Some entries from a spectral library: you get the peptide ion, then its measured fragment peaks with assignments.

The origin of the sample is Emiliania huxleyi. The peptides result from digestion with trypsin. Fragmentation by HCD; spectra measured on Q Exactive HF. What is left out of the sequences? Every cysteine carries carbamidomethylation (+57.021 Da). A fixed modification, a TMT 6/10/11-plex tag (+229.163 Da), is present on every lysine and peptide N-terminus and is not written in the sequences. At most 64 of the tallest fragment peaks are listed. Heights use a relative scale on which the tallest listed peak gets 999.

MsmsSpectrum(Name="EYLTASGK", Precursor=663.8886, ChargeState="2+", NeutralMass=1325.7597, peaks={
    100.10: 22,
    102.06: (27, "imm(E)"),
    110.07: 32,
    114.06: 27,
    120.08: 24,
    134.05: 20,
    136.08: (34, "imm(Y)"),
    158.09: 24,
    158.14: 10,
    173.15: 75,
    175.12: 41,
    176.16: 40,
    181.06: 23,
    185.06: 42,
    186.15: 89,
    188.16: 78,
    199.07: 11,
    217.08: 28,
    227.07: 11,
    229.08: 19,
    229.17: 42,
    230.17: (999, "tag ion"),
    245.08: 70,
    248.18: 44,
    249.16: 25,
    273.21: 30,
    301.21: 12,
    301.24: 60,
    303.56: 11,
    313.24: 28,
    317.20: 15,
    329.24: 47,
    331.22: (231, "a1"),
    345.20: 23,
    358.21: 19,
    359.21: (390, "b1"),
    376.28: (141, "y1"),
    386.26: 28,
    433.30: (129, "y2"),
    469.30: 22,
    487.31: 22,
    494.28: (85, "a2"),
    520.33: (104, "y3"),
    522.28: (238, "b2"),
    591.37: (107, "y4"),
    599.39: 20,
    600.39: 239,
    607.37: (61, "a3"),
    635.36: (120, "b3"),
    641.87: 11,
    692.38: 23,
    692.41: (103, "y5"),
    718.40: (33, "b4-H2O"),
    736.41: (65, "b4"),
    789.43: (11, "b5-H2O"),
    805.50: (55, "y6"),
    807.44: (43, "b5"),
    894.48: (33, "b6"),
    968.56: (65, "y7"),
    1169.64: 33,
    1172.65: 27
})
Conf.: confident

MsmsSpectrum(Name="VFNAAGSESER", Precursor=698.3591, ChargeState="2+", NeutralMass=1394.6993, peaks={
    100.10: 22,
    110.07: 27,
    112.09: (24, "imm(R-NH3)"),
    115.09: 17,
    116.07: 27,
    120.08: (24, "imm(F)"),
    158.09: (57, "y1-NH3"),
    158.13: 20,
    173.15: 57,
    175.12: (241, "y1"),
    175.16: 44,
    176.16: 55,
    186.15: 61,
    188.16: 114,
    189.09: 20,
    199.07: 17,
    217.08: 27,
    219.15: 18,
    229.17: 34,
    229.19: 16,
    230.17: (999, "tag ion"),
    247.20: 22,
    248.18: 75,
    263.19: 17,
    273.21: 102,
    287.19: 27,
    301.21: 123,
    301.24: (139, "a1"),
    329.24: (120, "b1"),
    331.22: 18,
    358.23: 41,
    373.22: 18,
    374.17: (16, "y3-NH3"),
    376.28: 179,
    391.19: (61, "y3"),
    402.26: 37,
    409.22: 17,
    430.25: 48,
    433.30: 35,
    446.24: 16,
    473.33: 19,
    476.31: (31, "b2"),
    489.36: 25,
    517.28: 91,
    520.33: 15,
    560.40: 64,
    590.35: (70, "b3"),
    616.35: 15,
    661.39: (55, "b4"),
    666.40: 50,
    732.43: (21, "b5"),
    735.33: (15, "y7"),
    789.44: (17, "b6"),
    815.52: 17,
    834.35: 49,
    835.35: 65,
    876.47: (15, "b7"),
    905.39: 17,
    906.39: 36,
    920.41: (24, "y9"),
    1019.47: 16,
    1067.48: (50, "y10"),
    1237.63: 30,
    1241.59: 14
})
Conf.: confident

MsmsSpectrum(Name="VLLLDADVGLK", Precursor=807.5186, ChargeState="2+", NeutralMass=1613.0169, peaks={
    110.07: 68,
    119.05: 26,
    120.08: 173,
    136.08: 212,
    141.10: 21,
    155.08: 38,
    155.12: 21,
    158.09: 25,
    159.08: 21,
    159.09: 41,
    169.13: 24,
    173.15: 58,
    175.12: 80,
    176.16: 54,
    183.11: 21,
    183.15: 36,
    186.15: 69,
    188.16: 61,
    199.18: (25, "internal LL-CO"),
    201.12: 22,
    212.10: 25,
    213.09: 29,
    217.12: 27,
    226.16: 20,
    227.10: 22,
    227.18: (25, "internal LL"),
    229.17: 39,
    230.17: (999, "tag ion"),
    248.18: 91,
    254.15: 24,
    277.16: 22,
    289.16: 30,
    300.24: 21,
    301.21: 35,
    301.24: (233, "a1"),
    315.26: 27,
    328.25: 36,
    329.24: (434, "b1"),
    343.25: 40,
    345.20: 31,
    376.28: (358, "y1"),
    414.29: 30,
    414.33: (29, "a2"),
    433.30: 75,
    442.32: (327, "b2"),
    472.30: 43,
    480.26: 20,
    489.27: 30,
    489.36: (50, "y2"),
    505.32: 24,
    527.41: (36, "a3"),
    543.33: 102,
    546.38: (135, "y3"),
    555.41: (170, "b3"),
    573.31: 33,
    645.45: (146, "y4"),
    656.42: 84,
    668.49: (44, "b4"),
    686.41: 28,
    689.40: 20,
    783.52: (67, "b5"),
    831.51: (42, "y6"),
    946.54: (29, "y7"),
    969.58: (65, "b7")
})
Conf.: confident

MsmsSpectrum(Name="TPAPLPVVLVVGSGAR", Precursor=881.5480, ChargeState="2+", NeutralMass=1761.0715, peaks={
    115.09: 25,
    120.08: 51,
    136.08: 56,
    141.10: 42,
    158.09: (40, "y1-NH3"),
    169.10: 75,
    169.13: 84,
    173.15: 96,
    175.12: (92, "y1"),
    175.16: 49,
    176.16: 95,
    183.15: 81,
    186.15: 74,
    188.16: 92,
    197.13: 85,
    201.12: 24,
    211.14: 37,
    212.10: 21,
    213.09: 21,
    229.17: 27,
    230.17: (999, "tag ion"),
    248.18: 48,
    258.16: 41,
    259.20: 88,
    266.15: (28, "internal PAP"),
    274.19: 24,
    287.19: 233,
    296.20: (72, "internal PVV"),
    301.24: 38,
    303.22: (269, "a1"),
    329.24: 79,
    331.22: (306, "b1"),
    343.25: 23,
    344.21: 32,
    372.28: 45,
    376.28: 133,
    379.23: (29, "internal PAPL"),
    384.24: 45,
    400.28: (43, "a2"),
    403.75: 45,
    407.27: (24, "internal PLPV"),
    409.28: (46, "internal LPVV"),
    427.29: 21,
    442.32: 72,
    447.23: (34, "y5"),
    453.29: 28,
    471.31: (49, "a3"),
    499.31: (79, "b3"),
    508.35: (41, "internal PVVLV"),
    529.32: 66,
    545.31: 22,
    546.30: (23, "y6"),
    555.41: 28,
    571.28: 92,
    600.36: 42,
    645.37: (22, "y7"),
    681.45: (35, "a5"),
    709.44: (69, "b5"),
    758.45: (23, "y8"),
    857.52: (35, "y9"),
    1053.64: (95, "y11"),
    1263.78: (35, "y13"),
    1404.93: 36,
    1431.87: (79, "y15")
})
Conf.: confident

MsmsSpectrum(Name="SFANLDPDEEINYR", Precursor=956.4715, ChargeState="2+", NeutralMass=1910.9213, peaks={
    112.09: (30, "imm(R-NH3)"),
    120.08: (111, "imm(F)"),
    136.08: (180, "imm(Y)"),
    158.09: (134, "y1-NH3"),
    173.15: 103,
    175.12: (303, "y1"),
    176.16: 116,
    185.09: (53, "internal DP-CO"),
    186.15: 129,
    188.16: 123,
    197.13: 55,
    206.09: 52,
    213.09: (159, "internal DP"),
    228.13: (29, "internal NL"),
    229.17: 47,
    230.17: (999, "tag ion"),
    245.08: (29, "internal DE"),
    248.18: 67,
    250.12: 47,
    287.19: 102,
    289.21: (203, "a1"),
    299.19: 78,
    303.56: 64,
    316.22: 55,
    317.20: (442, "b1"),
    321.16: (81, "y2-NH3"),
    338.18: (77, "y2"),
    342.13: (93, "internal PDE"),
    344.21: 132,
    345.20: 49,
    372.28: 75,
    387.26: 84,
    390.21: 144,
    400.28: 99,
    415.25: 242,
    418.17: 28,
    435.20: (59, "y3-NH3"),
    436.28: (206, "a2"),
    446.26: (56, "b2-H2O"),
    464.27: (250, "b2"),
    471.17: (129, "internal PDEE"),
    505.24: 117,
    507.31: (86, "a3"),
    513.36: 57,
    514.32: 183,
    535.31: (186, "b3"),
    556.26: 29,
    565.31: (217, "y4"),
    584.26: (30, "internal PDEEI"),
    613.39: 32,
    618.36: 51,
    621.36: (57, "a4"),
    627.40: 83,
    649.35: (326, "b4"),
    694.35: (111, "y5"),
    728.45: 52,
    745.43: 56,
    762.43: (70, "b5"),
    823.39: (226, "y6"),
    829.50: 29,
    857.49: 121,
    877.46: (381, "b6"),
    1035.47: (464, "y8"),
    1409.26: 114
})
Conf.: confident